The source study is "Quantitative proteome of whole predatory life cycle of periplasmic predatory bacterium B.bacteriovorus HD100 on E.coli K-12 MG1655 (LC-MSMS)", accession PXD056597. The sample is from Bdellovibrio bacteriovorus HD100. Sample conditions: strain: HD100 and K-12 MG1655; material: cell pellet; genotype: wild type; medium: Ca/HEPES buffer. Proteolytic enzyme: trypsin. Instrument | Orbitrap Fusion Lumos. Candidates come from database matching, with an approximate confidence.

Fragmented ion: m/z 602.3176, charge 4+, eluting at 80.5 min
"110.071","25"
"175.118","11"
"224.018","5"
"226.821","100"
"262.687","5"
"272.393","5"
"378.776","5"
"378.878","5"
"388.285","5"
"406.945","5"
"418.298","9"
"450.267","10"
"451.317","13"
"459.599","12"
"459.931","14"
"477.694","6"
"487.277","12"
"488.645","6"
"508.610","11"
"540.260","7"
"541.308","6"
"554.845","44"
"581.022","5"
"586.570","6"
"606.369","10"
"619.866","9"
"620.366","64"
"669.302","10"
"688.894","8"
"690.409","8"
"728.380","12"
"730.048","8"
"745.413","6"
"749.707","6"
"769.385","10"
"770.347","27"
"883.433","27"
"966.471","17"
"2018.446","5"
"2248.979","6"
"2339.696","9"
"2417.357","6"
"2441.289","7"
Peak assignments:
620.366 → b5²⁺
554.845 → b4²⁺
883.433 → y7
770.347 → y6
110.071 → Imm-H
966.471 → y8-CH4SO
459.931 → b6³⁺ M+1
459.599 → b6³⁺
175.118 → y1
508.610 → b7³⁺
669.302 → y5
418.298 → b1
688.894 → b6²⁺
540.260 → y4
Putative IDs:
1) (tmtpro)-LK(tmtpro)EEMHM(ox)LTEYMAR, near certain, 99%
Molecular formula: C92[13C]14H174N22[15N]4O30S3 | Theoretical neutral mass: 2405.2402 Da | Intensity explained: 49% | Cleavages seen: 9 of 13 | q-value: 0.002 | Precursor neutral mass: 2405.241 Da